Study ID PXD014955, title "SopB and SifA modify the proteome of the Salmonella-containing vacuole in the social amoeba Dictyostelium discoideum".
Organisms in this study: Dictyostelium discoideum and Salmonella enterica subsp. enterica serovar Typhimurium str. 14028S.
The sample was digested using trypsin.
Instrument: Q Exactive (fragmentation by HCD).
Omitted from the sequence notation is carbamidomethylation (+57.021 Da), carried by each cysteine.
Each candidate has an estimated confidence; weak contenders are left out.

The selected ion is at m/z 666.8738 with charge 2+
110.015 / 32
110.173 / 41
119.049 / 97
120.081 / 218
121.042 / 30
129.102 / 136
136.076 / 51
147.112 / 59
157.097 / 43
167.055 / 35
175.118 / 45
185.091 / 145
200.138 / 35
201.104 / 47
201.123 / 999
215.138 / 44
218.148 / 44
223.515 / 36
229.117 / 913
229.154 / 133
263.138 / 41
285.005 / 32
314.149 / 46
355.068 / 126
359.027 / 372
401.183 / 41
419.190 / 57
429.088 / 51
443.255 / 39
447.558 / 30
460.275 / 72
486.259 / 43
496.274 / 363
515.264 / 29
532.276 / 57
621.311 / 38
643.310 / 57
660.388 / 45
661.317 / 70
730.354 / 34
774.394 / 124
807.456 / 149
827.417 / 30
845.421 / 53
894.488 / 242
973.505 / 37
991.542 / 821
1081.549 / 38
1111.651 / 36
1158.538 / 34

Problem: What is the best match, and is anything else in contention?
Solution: DIIPSFSIEIAK, almost certain, 99%

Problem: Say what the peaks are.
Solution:
- immonium F, 120.08
- y1-H2O, 129.10
- y1, 147.11
- internal-PS-CO, 157.10
- internal-PS, 185.09
- y2-H2O, 200.14
- a2, 201.12
- y2, 218.15
- b2, 229.12
- internal-PSFS, 419.19
- y4, 460.28
- y9++, 496.27
- internal-PSFSI, 532.28
- y6, 660.39
- internal-PSFSIE, 661.32
- y7, 807.46
- y8, 894.49
- y9, 991.54